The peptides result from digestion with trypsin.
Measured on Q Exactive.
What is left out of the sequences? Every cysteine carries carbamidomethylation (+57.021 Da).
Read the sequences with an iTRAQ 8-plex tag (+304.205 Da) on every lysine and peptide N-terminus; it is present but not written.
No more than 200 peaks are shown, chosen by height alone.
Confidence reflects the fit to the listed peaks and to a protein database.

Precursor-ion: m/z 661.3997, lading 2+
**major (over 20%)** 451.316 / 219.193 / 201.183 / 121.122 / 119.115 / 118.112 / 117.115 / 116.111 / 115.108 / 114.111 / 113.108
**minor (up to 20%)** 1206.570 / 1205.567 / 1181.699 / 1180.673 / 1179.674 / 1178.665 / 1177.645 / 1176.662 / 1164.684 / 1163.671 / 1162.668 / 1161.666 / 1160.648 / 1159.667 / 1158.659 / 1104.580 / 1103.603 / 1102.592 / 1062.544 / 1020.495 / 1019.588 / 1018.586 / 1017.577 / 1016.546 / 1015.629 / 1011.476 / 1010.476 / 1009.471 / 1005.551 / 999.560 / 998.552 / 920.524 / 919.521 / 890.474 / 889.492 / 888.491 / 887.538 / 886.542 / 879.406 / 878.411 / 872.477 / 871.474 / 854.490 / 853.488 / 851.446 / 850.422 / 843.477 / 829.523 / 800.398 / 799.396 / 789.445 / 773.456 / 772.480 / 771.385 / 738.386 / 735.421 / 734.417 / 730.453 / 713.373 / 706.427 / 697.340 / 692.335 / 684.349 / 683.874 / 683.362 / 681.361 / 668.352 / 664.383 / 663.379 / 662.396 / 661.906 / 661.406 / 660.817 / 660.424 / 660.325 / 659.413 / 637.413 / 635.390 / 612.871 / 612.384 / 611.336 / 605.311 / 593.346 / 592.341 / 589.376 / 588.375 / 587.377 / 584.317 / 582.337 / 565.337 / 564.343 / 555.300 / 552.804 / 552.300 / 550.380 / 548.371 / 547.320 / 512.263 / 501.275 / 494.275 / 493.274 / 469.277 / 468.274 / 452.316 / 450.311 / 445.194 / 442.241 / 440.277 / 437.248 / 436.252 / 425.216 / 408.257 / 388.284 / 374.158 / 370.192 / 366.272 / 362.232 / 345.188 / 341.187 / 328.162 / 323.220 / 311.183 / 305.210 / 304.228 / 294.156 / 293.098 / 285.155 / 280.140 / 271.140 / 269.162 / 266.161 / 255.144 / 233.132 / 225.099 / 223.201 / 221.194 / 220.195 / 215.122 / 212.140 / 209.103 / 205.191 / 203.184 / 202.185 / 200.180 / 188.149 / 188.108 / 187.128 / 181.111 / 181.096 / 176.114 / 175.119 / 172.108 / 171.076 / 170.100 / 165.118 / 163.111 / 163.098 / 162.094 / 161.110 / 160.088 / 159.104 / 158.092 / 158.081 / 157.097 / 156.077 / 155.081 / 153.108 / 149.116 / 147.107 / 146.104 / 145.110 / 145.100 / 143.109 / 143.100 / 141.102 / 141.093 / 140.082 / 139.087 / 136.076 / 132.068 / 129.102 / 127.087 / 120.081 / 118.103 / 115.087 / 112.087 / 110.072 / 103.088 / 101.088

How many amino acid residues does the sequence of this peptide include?
Peptide length = 7 residues.

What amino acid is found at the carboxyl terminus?
Lysine [K].

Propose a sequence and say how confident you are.
MGVAAHK
Estimated probability: 0.99
Could also be: none

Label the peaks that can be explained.
451.316 -> y1 +K, 588.375 -> y2 +H, 659.413 -> y3 +A, 730.453 -> y4 +A, 829.523 -> y5 +V, 886.542 -> y6 +G, 436.252 -> b1 +M, 493.274 -> b2 +G, 592.341 -> b3 +V, 663.379 -> b4 +A, 734.417 -> b5 +A, 871.474 -> b6 +H, 408.257 -> a1, 564.343 -> a3, 843.477 -> a6, 280.140 -> AAH internal, 110.072 -> H immonium, 305.210 -> tag ion, 113.108 -> reporter ion, 114.111 -> reporter ion, 115.108 -> reporter ion, 116.111 -> reporter ion, 117.115 -> reporter ion, 118.103 -> reporter ion, 118.112 -> reporter ion, 119.115 -> reporter ion, 121.122 -> reporter ion, 452.316 -> y1 M+1, 494.275 -> b2 M+1, 589.376 -> y2 M+1, 593.346 -> b3 M+1, 664.383 -> b4 M+1, 735.421 -> b5 M+1, 872.477 -> b6 M+1, 887.538 -> y6 M+1

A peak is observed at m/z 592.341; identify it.
m/z 592.341: b3, the first 3 residues (MGV), charge 1+.

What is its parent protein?
Protein S100-A8 (S100A8, P05109), residues 78 to 84.

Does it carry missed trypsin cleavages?
No.